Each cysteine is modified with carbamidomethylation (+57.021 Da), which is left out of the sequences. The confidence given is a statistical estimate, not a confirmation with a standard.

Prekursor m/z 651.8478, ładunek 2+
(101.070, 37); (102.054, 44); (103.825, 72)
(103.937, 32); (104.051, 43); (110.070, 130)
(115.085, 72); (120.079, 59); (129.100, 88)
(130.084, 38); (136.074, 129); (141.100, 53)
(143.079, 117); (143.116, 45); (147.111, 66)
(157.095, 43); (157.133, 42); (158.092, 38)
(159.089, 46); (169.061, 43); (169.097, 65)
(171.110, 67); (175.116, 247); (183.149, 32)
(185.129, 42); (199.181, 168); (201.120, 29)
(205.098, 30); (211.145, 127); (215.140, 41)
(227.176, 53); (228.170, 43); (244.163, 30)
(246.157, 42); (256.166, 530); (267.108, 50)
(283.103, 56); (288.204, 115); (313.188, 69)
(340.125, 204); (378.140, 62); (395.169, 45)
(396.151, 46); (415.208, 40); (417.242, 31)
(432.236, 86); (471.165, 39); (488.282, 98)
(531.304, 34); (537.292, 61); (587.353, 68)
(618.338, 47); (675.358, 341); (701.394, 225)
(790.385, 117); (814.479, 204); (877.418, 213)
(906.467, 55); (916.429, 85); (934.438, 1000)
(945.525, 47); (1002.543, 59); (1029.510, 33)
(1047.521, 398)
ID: AAIIGSDGSVWAR [0.99]
Chemical formula: C57H91N17O18
Calculated mass: 1301.6728 Da
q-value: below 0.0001
Neutral mass: 1301.681 Da
What each peak is:
mz,ion
115.085,a2
143.079,b2
157.133,int AI-CO
158.092,y1-NH3
159.089,Imm-W
175.116,y1
185.129,int AI
199.181,int II-CO
227.176,int II
228.170,a3
246.157,y2
256.166,b3
415.208,y3-NH3
432.236,y3
531.304,y4
618.338,y5
675.358,y6
790.385,y7
877.418,y8
916.429,y9-H2O
934.438,y9
1029.510,y10-H2O
1047.521,y10
Probably co-isolated: EGNGMINVAELR, charge 2, m/z 651.83; its peaks: y2 288.204, y4 488.282, y5 587.353, y6 701.394, y7 814.479, y8 945.525, y9 1002.543

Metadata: The digestion used trypsin. For these spectra the fragmentation method was HCD.